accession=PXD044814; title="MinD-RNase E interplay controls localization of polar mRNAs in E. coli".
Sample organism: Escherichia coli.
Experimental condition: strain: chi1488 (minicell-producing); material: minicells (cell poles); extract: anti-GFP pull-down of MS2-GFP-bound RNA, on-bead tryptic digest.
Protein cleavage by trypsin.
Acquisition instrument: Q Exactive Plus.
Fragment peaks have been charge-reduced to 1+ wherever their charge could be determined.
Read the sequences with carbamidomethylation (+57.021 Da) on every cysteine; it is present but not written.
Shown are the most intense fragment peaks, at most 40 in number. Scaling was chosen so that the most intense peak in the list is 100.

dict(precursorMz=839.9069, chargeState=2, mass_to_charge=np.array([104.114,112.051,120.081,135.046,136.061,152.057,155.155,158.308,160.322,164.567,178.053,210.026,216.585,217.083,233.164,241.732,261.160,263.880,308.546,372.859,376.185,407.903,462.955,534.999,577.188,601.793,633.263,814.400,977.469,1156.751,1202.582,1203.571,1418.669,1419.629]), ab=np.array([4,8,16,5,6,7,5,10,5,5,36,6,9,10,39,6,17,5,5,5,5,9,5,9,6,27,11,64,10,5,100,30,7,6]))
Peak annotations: 814.40 = y8 | 977.47 = y9 +Y | 1202.58 = y12 +PGA | 601.79 = y12 2+ | 1418.67 = y14 +DT | 261.16 = b2 +FI | 376.19 = b3 +D | 233.16 = a2 | 217.08 = int. DT | 120.08 = imm(F)
Peptide matches:
* FIDTPGAYPGVGAEER (prob. 0.90)
Modified residues: none | Monoisotopic mass: 1677.7999 Da | Matched intensity: 58% | Bond coverage: 5 of 15 | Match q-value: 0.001 | Organism: Escherichia coli | Residues the ladder does not order: F1-I2, P5-A7, P9-R16